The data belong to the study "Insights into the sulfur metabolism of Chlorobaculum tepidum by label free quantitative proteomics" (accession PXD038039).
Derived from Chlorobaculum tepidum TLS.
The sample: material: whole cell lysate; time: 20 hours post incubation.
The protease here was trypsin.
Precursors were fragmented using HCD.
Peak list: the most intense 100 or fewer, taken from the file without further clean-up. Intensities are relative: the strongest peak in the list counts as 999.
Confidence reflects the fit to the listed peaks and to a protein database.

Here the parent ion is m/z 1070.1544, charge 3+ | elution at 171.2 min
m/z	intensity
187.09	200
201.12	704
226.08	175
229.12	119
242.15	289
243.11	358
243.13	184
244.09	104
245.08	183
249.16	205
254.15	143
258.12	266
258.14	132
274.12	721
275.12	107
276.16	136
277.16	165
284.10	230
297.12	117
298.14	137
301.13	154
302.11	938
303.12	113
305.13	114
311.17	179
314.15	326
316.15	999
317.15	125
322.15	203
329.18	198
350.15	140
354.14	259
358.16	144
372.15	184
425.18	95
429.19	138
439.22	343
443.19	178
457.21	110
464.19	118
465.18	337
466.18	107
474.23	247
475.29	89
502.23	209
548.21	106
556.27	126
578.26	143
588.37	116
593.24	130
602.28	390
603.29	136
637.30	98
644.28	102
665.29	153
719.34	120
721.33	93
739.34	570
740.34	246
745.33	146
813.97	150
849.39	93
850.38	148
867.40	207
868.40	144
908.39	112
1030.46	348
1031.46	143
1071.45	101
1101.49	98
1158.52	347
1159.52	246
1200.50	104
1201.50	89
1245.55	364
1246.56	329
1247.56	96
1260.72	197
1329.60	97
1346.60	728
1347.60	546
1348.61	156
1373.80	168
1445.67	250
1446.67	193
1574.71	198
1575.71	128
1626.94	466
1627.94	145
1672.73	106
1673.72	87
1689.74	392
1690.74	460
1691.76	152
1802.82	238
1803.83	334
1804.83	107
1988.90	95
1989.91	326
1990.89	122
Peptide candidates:
#1 TVDWYLENQAWLDEVTSGAYQHYYEK (confidence 0.99)
Modified residues: none | Formula: C148H202N34O47 | Monoisotopic mass: 3207.4462 Da | Precursor mass error: -1.5 ppm | Bonds covered: 18 of 25 | Source protein: dTDP-glucose 4,6-dehydratase (rfbB, Q8KFL8) | Location: 319-344 | Organism: Chlorobaculum tepidum
Annotated peaks: 316.15 -> b(3), 1346.60 -> y(11), 201.12 -> b(2), 739.34 -> y(5), 1347.60 -> y(11) M+1, 1690.74 -> y(14) M+1, 1689.74 -> y(14), 602.28 -> y(4), 1245.55 -> y(10), 1030.46 -> y(7), 1158.52 -> y(9), 439.22 -> y(3), 465.18 -> int(DWY), 1803.83 -> y(15) M+1, 1246.56 -> y(10) M+1, 314.15 -> int(NQA), 354.14 -> int(ENQ-H2O), 1445.67 -> y(12), 474.23 -> a(4), 740.34 -> y(5) M+1, 1159.52 -> y(9) M+1, 1802.82 -> y(15), 502.23 -> b(4), 867.40 -> y(6), 1574.71 -> y(13), 1446.67 -> y(12) M+1, 372.15 -> int(ENQ), 443.19 -> int(ENQA), 1348.61 -> y(11) M+2, 665.29 -> b(5), 850.38 -> y(6)-NH3, 868.40 -> y(6) M+1, 358.16 -> int(LDE), 1031.46 -> y(7) M+1, 578.26 -> int(DWYL), 429.19 -> int(YQH), 298.14 -> b(3)-H2O, 276.16 -> y(2), 603.29 -> y(4) M+1, 258.14 -> y(2)-H2O, 593.24 -> int(HYYE), 1575.71 -> y(13) M+1, 317.15 -> b(3) M+1, 464.19 -> int(HYY), 1804.83 -> y(15) M+2, 466.18 -> int(DWY) M+1, 637.30 -> a(5), 1247.56 -> y(10) M+2, 1988.90 -> y(16), 849.39 -> y(6)-H2O, 721.33 -> y(5)-H2O
Apparently also in the isolation window: IQSWPGVLGTNTSIVLSQLK (2+, m/z 1071.11): 242.15 -> b(2), 329.18 -> b(3), 475.29 -> y(4), 588.37 -> y(5), 1260.72 -> y(12), 1373.80 -> y(13), 1626.94 -> y(16)